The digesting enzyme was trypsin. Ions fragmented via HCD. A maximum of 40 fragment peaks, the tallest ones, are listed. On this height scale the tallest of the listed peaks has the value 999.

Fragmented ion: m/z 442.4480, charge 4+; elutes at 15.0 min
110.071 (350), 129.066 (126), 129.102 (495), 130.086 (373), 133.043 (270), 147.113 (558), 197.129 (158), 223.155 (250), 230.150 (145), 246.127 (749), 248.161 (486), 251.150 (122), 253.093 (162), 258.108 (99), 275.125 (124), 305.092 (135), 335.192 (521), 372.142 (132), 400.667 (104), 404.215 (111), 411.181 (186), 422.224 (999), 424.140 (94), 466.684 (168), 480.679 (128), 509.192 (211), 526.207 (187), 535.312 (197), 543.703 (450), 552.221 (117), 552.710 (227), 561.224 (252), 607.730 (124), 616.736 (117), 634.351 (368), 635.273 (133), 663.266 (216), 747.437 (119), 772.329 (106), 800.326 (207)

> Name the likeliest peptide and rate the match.
C(cam)IHDHHC(cam)GSQLSSTK
ID confidence: 0.99

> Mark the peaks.
  110.071 immonium H
  129.102 y1-H2O
  130.086 y1-NH3
  133.043 a1
  147.113 y1
  223.155 internal IH-CO
  230.150 y2-H2O
  246.127 a2
  248.161 y2
  251.150 internal IH
  253.093 internal HD
  275.125 internal HH
  305.092 internal C(cam)GS
  335.192 y3
  400.667 b6++
  404.215 y8++
  411.181 b3
  422.224 y4
  480.679 b7++
  509.192 b8++
  526.207 b4
  535.312 y5
  543.703 b9-H2O++
  552.710 b9++
  607.730 b10-H2O++
  616.736 b10++
  635.273 a5
  663.266 b5
  772.329 a6
  800.326 b6